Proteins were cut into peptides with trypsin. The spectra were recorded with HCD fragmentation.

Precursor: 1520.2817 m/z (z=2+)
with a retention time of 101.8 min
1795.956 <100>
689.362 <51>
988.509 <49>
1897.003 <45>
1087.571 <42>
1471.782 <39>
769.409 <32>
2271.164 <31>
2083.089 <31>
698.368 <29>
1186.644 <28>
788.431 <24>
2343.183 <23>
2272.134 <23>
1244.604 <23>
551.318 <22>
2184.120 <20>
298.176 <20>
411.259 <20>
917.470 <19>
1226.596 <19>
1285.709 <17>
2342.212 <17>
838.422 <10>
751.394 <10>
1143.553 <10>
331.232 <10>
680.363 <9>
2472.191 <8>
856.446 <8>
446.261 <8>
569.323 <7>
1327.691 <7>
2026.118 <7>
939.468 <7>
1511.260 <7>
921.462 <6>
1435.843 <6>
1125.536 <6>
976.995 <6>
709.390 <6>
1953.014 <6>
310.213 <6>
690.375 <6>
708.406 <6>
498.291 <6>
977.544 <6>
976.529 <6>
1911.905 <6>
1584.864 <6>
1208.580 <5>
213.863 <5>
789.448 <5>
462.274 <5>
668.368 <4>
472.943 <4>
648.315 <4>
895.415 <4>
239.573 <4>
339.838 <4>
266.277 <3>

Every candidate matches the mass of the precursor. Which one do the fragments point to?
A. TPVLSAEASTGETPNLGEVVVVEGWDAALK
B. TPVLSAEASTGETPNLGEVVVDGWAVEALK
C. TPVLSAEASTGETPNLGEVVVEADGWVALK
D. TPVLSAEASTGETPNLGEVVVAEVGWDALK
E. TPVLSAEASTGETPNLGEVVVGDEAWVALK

Answer: D, TPVLSAEASTGETPNLGEVVVAEVGWDALK. b and y ion matches: 23 for A, 23 for B, 24 for C, 26 for D and 23 for E.

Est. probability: 0.99
Assigned peaks:
| m/z | ion |
|---|---|
| 298.176 | b3 |
| 310.213 | int. PVL |
| 331.232 | y3 |
| 411.259 | b4 |
| 446.261 | y4 |
| 498.291 | b5 |
| 551.318 | b6-H2O |
| 569.323 | b6 |
| 680.363 | b7-H2O |
| 689.362 | y6 |
| 698.368 | b7 |
| 751.394 | b8-H2O |
| 769.409 | b8 |
| 788.431 | y7 |
| 838.422 | b9-H2O |
| 856.446 | b9 |
| 917.470 | y8 |
| 939.468 | b10-H2O |
| 988.509 | y9 |
| 1087.571 | y10 |
| 1125.536 | b12-H2O |
| 1143.553 | b12 |
| 1186.644 | y11 |
| 1226.596 | b13-H2O |
| 1244.604 | b13 |
| 1285.709 | y12 |
| 1471.782 | y14 |
| 1511.260 | prec-H2O^2+ |
| 1584.864 | y15 |
| 1795.956 | y17 |
| 1897.003 | y18 |
| 2083.089 | y20 |
| 2184.120 | y21 |
| 2271.164 | y22 |
| 2342.212 | y23 |